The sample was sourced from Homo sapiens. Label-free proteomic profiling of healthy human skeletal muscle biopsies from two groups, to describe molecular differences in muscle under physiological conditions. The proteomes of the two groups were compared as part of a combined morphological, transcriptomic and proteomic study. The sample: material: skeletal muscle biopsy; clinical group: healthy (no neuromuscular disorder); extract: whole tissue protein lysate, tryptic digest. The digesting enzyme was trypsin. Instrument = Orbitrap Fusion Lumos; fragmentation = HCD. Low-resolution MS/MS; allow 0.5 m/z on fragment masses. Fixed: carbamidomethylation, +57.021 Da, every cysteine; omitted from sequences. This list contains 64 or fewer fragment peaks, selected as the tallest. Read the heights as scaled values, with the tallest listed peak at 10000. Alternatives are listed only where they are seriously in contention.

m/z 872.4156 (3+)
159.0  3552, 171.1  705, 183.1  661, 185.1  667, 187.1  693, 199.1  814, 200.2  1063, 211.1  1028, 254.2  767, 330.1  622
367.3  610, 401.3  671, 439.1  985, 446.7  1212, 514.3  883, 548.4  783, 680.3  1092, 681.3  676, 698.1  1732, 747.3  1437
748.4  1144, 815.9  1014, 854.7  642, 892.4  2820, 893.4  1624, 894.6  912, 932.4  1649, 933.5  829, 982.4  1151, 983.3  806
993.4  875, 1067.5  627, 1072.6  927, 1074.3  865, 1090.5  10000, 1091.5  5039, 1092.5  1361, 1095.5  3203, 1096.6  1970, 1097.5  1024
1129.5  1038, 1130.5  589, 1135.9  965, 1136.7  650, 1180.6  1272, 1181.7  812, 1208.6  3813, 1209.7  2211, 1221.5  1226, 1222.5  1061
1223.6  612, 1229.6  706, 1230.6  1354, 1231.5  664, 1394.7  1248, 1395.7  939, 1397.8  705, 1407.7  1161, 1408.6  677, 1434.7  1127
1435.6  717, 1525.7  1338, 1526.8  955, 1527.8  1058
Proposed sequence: LYREEGLAYIWMPTPDMSTEGR (confidence 90%)
Backbone bonds with an ion: 8 of 21
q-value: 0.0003
From protein: Laforin (EPM2A, O95278)
Location: 220-241
Protein's organism: Homo sapiens
Precursor neutral mass: 2614.225 Da
Labelled peaks:
ion	m/z
imm(W)	159.0
y8 2+	446.7
b9 2+	548.4
y6	680.3
b11 2+	698.1
y8	892.4
y8 isotope	893.4
b8	932.4
b8 isotope	933.5
y9	993.4
a9	1067.5
y10	1090.5
y10 isotope	1091.5
b9	1095.5
b9 isotope	1096.6
a10	1180.6
b10	1208.6
b10 isotope	1209.7
y11	1221.5
y11 isotope	1222.5
b11	1394.7
b11 isotope	1395.7
y12	1407.7
y12 isotope	1408.6
b12	1525.7
b12 isotope	1526.8